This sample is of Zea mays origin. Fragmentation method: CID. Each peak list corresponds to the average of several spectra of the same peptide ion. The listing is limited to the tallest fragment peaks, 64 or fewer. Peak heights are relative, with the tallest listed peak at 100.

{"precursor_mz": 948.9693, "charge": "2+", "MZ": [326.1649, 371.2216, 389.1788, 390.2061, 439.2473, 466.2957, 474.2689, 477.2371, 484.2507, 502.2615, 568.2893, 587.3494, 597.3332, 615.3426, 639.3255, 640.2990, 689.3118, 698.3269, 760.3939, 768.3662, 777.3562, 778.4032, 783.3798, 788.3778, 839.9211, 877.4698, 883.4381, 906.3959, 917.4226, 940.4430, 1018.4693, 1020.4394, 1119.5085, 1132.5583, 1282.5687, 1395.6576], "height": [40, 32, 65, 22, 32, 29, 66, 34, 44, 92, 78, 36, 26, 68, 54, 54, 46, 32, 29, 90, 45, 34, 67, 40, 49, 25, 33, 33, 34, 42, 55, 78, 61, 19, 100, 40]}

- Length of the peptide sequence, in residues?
  Peptide length = 16 residues.

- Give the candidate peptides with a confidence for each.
  MSIGLIYVNEHYSGWK
ID confidence: confident

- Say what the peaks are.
  - 1282.57: y(10)
- 502.26: b(5)
- 1020.44: y(8)
- 615.34: b(6)
- 783.38: y(13)^2
- 474.27: a(5)
- 389.18: b(4)
- 1119.51: y(9)
- 640.30: y(5)
- 839.92: y(14)^2
- 777.36: y(6)
- 484.25: b(5)-H2O
- 940.44: prec-NH3^2
- 1395.66: y(11)
- 587.35: a(6)
- 477.24: y(4)
- 778.40: b(7)
- 906.40: y(7)
- 883.44: y(15)^2
- 698.33: y(11)^2
- 371.22: internal SIGL
- 760.39: b(7)-H2O
- 597.33: b(6)-H2O
- 877.47: b(8)
- 390.21: y(3)

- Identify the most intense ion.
  The identity of the m/z 1282.5687 peak is y(10): the last 10 residues (YVNEHYSGWK), charge 1+.

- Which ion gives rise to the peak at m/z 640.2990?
  m/z: 640.2990 | Ion: y(5) | Description: the last 5 residues (YSGWK), charge 1+

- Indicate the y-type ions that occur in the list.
  y3, y4, y5, y6, y7, y8, y9, y10, y11, y13, y14 and y15.